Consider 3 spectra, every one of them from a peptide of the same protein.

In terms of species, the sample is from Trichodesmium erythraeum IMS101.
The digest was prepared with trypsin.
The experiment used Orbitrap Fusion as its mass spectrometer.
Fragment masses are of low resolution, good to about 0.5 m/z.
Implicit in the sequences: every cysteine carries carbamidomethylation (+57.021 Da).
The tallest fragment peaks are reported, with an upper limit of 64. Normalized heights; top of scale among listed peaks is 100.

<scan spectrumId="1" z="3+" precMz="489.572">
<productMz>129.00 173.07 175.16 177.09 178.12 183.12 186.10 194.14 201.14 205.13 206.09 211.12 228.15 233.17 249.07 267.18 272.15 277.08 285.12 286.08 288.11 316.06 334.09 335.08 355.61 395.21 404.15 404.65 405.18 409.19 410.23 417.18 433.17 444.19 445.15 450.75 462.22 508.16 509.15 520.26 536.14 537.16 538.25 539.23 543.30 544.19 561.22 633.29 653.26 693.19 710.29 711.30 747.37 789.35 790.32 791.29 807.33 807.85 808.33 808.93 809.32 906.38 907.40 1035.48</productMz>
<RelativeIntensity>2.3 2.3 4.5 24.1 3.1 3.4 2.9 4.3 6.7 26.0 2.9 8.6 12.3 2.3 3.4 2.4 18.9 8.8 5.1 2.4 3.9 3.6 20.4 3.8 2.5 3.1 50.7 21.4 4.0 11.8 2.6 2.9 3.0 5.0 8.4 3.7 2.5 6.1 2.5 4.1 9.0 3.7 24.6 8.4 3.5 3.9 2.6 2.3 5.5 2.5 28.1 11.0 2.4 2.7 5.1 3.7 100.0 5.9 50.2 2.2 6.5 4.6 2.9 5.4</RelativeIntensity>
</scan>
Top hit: VQGFEVPGDEHPR (very high)
What each peak is:
175.16  y1
272.15  y2
409.19  y3
205.13  y3^2
538.25  y4
653.26  y5
710.29  y6
355.61  y6^2
807.33  y7
404.15  y7^2
906.38  y8
1035.48  y9
228.15  b2
285.12  b3
561.22  b5
520.26  y4-18
789.35  y7-18
790.32  y7-17
211.12  b2-17
267.18  b3-18
543.30  b5-18
544.19  b5-17
445.15  y8-17^2 or y8-18^2
410.23  y3+i
539.23  y4+i
711.30  y6+i
907.40  y8+i

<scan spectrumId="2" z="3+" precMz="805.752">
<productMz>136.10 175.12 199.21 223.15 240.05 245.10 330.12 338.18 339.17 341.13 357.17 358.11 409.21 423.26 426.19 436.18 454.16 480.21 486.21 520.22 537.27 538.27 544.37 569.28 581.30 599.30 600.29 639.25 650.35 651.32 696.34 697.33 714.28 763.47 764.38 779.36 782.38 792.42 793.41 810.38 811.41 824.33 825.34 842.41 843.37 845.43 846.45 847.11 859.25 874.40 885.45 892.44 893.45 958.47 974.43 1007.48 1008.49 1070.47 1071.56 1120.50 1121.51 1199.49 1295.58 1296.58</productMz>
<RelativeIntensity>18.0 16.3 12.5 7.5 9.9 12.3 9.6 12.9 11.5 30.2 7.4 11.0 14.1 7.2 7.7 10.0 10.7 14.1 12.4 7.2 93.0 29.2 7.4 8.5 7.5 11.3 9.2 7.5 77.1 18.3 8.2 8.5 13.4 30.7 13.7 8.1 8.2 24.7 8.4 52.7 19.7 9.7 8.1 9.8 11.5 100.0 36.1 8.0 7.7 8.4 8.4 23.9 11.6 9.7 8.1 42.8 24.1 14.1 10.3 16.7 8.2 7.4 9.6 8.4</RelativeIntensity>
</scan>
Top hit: (-17.03)-QQTLDKLPTGTEIDEIIGAAYR (very high)
What each peak is:
175.12  y1
338.18  y2
409.21  y3
480.21  y4
537.27  y5
650.35  y6
763.47  y7
892.44  y8
1007.48  y9
1120.50  y10
240.05  b2
341.13  b3
569.28  b5
697.33  b6
810.38  b7
1295.58  b12
520.22  y5-17
223.15  b2-17
436.18  b4-18
792.42  b7-18
639.25  b12-18^2
426.19  a4
782.38  a7
454.16  b4 or b8^2
874.40  b16-18^2 or y8-18
136.10  imm. Y
538.27  y5+i
651.32  y6+i
764.38  y7+i
811.41  b7+i
893.45  y8+i
1121.51  y10+i
1296.58  b12+i

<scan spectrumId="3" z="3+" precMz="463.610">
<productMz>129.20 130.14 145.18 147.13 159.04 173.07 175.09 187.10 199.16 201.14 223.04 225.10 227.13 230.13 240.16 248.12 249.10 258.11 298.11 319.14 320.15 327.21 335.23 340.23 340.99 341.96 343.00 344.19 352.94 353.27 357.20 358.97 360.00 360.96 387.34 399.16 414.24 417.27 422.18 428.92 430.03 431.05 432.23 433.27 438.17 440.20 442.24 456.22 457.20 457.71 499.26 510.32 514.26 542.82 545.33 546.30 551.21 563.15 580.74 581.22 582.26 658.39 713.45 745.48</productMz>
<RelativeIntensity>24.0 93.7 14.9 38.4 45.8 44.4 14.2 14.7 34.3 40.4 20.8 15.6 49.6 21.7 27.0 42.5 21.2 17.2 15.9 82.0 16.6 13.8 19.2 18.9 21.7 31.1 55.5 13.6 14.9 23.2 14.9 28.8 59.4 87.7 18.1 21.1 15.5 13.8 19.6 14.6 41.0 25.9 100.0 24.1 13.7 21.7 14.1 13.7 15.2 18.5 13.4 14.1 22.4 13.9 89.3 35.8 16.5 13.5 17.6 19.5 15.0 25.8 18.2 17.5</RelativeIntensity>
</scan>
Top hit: EKLSWSIILATK (very high)
What each peak is:
147.13  y1
248.12  y2
319.14  y3
432.23  y4
545.33  y5
658.39  y6
745.48  y7
258.11  b2
440.20  b4-18
230.13  a2 or y2-18
159.04  imm. W
433.27  y4+i
546.30  y5+i

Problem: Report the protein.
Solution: Phycobilisome linker polypeptide (Tery_2486, Q111Y0).

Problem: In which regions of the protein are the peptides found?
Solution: VQGFEVPGDEHPR (17-29), QQTLDKLPTGTEIDEIIGAAYR (30-51), EKLSWSIILATK (123-134).

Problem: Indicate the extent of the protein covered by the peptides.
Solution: Covered residues: 47/236 (20%).